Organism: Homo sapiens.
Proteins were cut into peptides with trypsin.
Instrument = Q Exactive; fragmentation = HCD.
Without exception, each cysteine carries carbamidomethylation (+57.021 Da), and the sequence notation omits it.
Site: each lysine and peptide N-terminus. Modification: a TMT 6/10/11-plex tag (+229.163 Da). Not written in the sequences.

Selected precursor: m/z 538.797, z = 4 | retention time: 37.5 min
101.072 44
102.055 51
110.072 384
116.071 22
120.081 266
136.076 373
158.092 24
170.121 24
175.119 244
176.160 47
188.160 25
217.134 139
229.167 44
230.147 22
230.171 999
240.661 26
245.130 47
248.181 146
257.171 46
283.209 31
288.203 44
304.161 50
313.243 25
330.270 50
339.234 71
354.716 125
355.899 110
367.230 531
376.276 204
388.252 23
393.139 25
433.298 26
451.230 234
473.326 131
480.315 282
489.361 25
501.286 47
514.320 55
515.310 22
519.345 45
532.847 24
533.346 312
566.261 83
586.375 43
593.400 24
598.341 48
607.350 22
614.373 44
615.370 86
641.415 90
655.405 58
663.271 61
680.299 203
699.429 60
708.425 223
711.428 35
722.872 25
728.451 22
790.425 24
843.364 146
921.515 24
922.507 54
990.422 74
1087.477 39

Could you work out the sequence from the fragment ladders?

The precursor appears at m/z 538.797 with charge 4+; its neutral mass is 2151.159 Da.

y ions in order from the C-terminus, measured from water plus a proton (19.018):
y1 175.119: +156.101 = R
y2 304.161: +129.042 = E
y3 451.230: +147.069 = F
y4 566.261: +115.031 = D
y5 680.299: +114.038 = N
y6 843.364: +163.065 = Y
y7 990.422: +147.058 = F
y8 1087.477: +97.055 = P
Gap from the last y ion to MH+: 1064.69 = a gap, left open

b ladder (N-terminus first), start = proton (1.007):
b1 367.230: +366.223 = H with the terminal +229.16
b2 480.315: +113.085 = L/I
b3 593.400: +113.085 = L/I
b4 708.425: +115.025 = D

The complement of y 1087.477 lies 357.27 from b 708.425: K(+229.16)

Matched peptide: HLLDKPFYNDFER. Calculated mass: 2151.152 Da. The masses do not tell L from I, so that choice is not read from the ladders.

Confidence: secure, 99%
What each peak is: whole tag 230.17; b1 367.23; immonium H 110.07; immonium Y 136.08; b5++ 533.35; b2 480.32; immonium F 120.08; y1 175.12; y3 451.23; b4 708.43; y5 680.30; y6 843.36; int(PF-CO) 217.13; b4++ 354.72; b5+++ 355.90; y4 566.26; y7 990.42; a1 339.23; y5-NH3 663.27; b7++ 655.41; immonium E 102.06; y2 304.16; int(PF) 245.13; int(LDK) 586.38; y8 1087.48; b2++ 240.66; int(YND) 393.14; y9++ 722.87; y1-NH3 158.09; b3 593.40; b6+++ 388.25